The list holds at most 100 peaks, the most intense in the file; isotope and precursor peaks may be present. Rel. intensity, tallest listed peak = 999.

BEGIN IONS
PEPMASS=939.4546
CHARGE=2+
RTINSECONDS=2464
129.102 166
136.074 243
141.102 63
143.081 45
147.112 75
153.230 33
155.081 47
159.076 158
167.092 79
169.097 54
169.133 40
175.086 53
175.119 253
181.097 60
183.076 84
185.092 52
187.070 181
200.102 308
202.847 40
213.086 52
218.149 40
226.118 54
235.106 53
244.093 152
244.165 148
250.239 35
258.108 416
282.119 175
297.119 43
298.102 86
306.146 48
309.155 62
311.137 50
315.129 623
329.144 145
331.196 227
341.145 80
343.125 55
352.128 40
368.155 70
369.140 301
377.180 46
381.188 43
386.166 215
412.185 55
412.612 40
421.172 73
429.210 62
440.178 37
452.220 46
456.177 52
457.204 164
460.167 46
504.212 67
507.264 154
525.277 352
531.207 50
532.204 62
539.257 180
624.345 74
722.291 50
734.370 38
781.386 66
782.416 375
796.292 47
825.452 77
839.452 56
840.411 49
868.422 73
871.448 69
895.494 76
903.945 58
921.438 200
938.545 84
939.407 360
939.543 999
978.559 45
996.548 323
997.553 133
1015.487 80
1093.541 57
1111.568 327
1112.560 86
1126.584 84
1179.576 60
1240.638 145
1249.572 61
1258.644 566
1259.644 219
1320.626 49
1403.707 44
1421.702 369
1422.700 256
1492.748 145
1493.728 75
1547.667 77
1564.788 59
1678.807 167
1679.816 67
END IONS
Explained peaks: 147.112: y1 +K, 244.165: y2 +P, 331.196: y3 +S, 525.277: y4 +H(+57.02), 624.345: y5 +V, 782.416: y7 +GT, 895.494: y8 +L, 996.548: y9 +T, 1111.568: y10 +D, 1258.644: y11 +F, 1421.702: y12 +Y, 1492.748: y13 +A, 1678.807: y15 +DA, 903.945: y16²⁺ +Q, 200.102: b2 +AQ, 315.129: b3 +D, 386.166: b4 +A, 457.204: b5 +A, 129.102: y1-H2O, 507.264: y4-H2O, 1240.638: y11-H2O, 1403.707: y12-H2O, 183.076: b2-NH3, 297.119: b3-H2O, 298.102: b3-NH3, 368.155: b4-H2O, 369.140: b4-NH3, 440.178: b5-NH3, 429.210: a5, 143.081: internal AA, 159.076: internal GT, 185.092: internal SP, 187.070: internal DA, 235.106: internal AY, 244.093: internal QD, 258.108: internal DAA, 282.119: internal H(+57.02)S, 306.146: internal AAY, 311.137: internal YF, 381.188: internal VH(+57.02)S, 421.172: internal DAAY, 136.074: imm Y, 997.553: y9 isotope, 1259.644: y11 isotope, 1422.700: y12 isotope, 1679.816: y15 isotope
ID: AQDAAYFDTLGTVH(+57.02)SPK (high, 90%)
Elemental formula: C83H124N22O28
Precursor error: -0.5 ppm
Intensity explained: 63%
Cleavages seen: 15 of 16
Observed mass: 1876.895 Da

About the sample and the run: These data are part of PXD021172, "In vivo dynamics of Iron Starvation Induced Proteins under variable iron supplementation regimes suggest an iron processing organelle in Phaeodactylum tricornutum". The sample was prepared from Phaeodactylum tricornutum. The proteins had been digested by trypsin. The mass spectrometer used for acquisition was Q Exactive Plus.